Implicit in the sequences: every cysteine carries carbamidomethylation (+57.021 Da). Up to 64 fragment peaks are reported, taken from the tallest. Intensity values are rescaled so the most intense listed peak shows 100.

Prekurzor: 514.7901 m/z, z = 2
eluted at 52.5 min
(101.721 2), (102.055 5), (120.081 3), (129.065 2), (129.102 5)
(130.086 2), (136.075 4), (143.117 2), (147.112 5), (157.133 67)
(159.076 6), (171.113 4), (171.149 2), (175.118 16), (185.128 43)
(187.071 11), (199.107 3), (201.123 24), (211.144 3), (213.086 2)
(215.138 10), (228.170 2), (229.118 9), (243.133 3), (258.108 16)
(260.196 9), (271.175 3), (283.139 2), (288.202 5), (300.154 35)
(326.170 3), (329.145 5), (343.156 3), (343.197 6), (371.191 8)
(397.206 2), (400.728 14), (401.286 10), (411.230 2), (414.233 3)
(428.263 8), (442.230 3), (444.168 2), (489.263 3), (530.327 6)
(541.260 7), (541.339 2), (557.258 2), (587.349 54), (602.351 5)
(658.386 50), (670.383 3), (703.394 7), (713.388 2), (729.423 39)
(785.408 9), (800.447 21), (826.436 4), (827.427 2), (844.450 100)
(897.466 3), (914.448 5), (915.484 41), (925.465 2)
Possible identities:
  LADAAGEIIR [0.99]
Elemental formula: C44H77N13O15 | Precursor mass error: -0.5 ppm | Share of listed intensity explained: 73% | Cleavages seen: 9 of 9 | Neutral mass: 1027.566 Da
Labelled peaks: y1 +R at 175.118, y2 +I at 288.202, y3 +I at 401.286, y4 +E at 530.327, y5 +G at 587.349, y6 +A at 658.386, y7 +A at 729.423, y8 +D at 844.450, y9 +A at 915.484, b2 +LA at 185.128, b3 +D at 300.154, b4 +A at 371.191, b5 +A at 442.230, y2-NH3 at 271.175, y8-H2O at 826.436, y8-NH3 at 827.427, a2 at 157.133, a4 at 343.197, a5 at 414.233, internal-AG at 129.065, internal-AD-CO at 159.076, internal-AD at 187.071, internal-ADA at 258.108, internal-ADAA at 329.145, imm E at 102.055
Likely interfering peptide: IEDELPGVR (2+, m/z 514.27): b2 at 243.133, y4 at 428.263, y6 at 670.383, y7 at 785.408, y8 at 914.448

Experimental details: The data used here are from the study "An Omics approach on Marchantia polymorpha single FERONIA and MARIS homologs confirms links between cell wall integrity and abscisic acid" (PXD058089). The sample analysed here came from Marchantia polymorpha. Recorded for this sample: run type: fraction series; material: thallus with rhizoids; pooled conditions: Tak-1, Tak-2, Mpfer-1, Mpmri-1; extract: strong cation exchange fractionation; fraction: SCX fraction 5. The protease used was trypsin. Acquisition details: instrument Q Exactive Plus, fragmentation HCD.